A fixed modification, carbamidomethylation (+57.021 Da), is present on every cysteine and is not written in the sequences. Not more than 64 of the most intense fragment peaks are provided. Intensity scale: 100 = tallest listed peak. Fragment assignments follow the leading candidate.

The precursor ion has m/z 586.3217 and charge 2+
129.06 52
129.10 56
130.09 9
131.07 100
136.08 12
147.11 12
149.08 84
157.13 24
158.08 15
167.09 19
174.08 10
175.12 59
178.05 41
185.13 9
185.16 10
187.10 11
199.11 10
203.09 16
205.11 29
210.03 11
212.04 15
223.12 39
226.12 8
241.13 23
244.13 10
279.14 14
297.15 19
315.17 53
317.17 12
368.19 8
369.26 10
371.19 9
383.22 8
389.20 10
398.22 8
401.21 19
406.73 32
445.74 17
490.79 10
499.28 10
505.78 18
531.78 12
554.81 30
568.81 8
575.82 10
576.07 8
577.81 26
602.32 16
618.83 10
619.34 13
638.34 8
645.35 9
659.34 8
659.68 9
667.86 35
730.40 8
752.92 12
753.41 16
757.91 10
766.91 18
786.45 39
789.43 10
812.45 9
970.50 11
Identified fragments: 136.08 imm Y, 157.13 a2+, 175.12 y1+, 185.13 b2+, 383.22 y3+, 577.81 precursor-NH3++, 645.35 y5+, 789.43 b7+, 970.50 y8-NH3+
Candidate peptides:
  ALGREYVHAR	highly likely, 90%
Mods: none | Chemical formula: C51H82N18O14 | Mass error: +2.6 ppm | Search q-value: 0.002 | Protein: Bcl-2-related ovarian killer protein (Bok, O35425) | Location: 33-42 | Order not fixed by the main ion series: A1-L2, G3-E5, Y6-V7, H8-A9

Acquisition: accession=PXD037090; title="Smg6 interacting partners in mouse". Sample organism: Mus musculus. The sample: material: testis lysate; treatment: immunoprecipitation with anti-SMG7. Proteins were digested with trypsin. Acquisition details: instrument LTQ Orbitrap Elite, fragmentation HCD.